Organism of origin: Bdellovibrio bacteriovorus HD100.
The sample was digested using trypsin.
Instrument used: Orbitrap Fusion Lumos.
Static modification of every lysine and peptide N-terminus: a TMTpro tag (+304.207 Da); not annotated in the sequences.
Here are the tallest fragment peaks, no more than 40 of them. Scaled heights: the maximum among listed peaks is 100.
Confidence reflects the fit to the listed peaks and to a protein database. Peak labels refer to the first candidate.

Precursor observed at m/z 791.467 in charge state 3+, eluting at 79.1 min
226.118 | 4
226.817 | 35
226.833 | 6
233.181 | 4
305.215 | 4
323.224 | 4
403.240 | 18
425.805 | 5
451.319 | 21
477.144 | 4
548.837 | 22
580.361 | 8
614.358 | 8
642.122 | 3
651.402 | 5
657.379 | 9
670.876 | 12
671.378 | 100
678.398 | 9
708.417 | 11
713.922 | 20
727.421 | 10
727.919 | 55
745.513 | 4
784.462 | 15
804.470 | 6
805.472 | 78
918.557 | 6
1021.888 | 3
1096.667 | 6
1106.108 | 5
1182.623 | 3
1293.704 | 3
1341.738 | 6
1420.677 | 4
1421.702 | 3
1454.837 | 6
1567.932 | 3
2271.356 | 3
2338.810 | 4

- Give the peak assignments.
  * 451.32 = y1 +K
* 580.36 = y2 +E
* 651.40 = y3 +A
* 708.42 = y4 +G
* 805.47 = y5 +P
* 403.24 = y5^2+
* 918.56 = y6 +L
* 425.81 = b2^2+ +KI
* 1096.67 = b4 +MD
* 548.84 = b4^2+
* 614.36 = b5^2+ +M
* 1341.74 = b6 +N
* 671.38 = b6^2+
* 1454.84 = b7 +L
* 727.92 = b7^2+
* 784.46 = b8^2+ +L
* 226.12 = internal PGA
* 305.22 = cleaved tag

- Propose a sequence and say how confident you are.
  KIMDMNLLPGAEK
P(correct): 99%
Other contenders: n/a

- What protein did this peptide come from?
  Uncharacterized protein (Bd2681, Q6MJT7), residues 64 to 76.

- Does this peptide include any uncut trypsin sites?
  1 left uncut: after K1.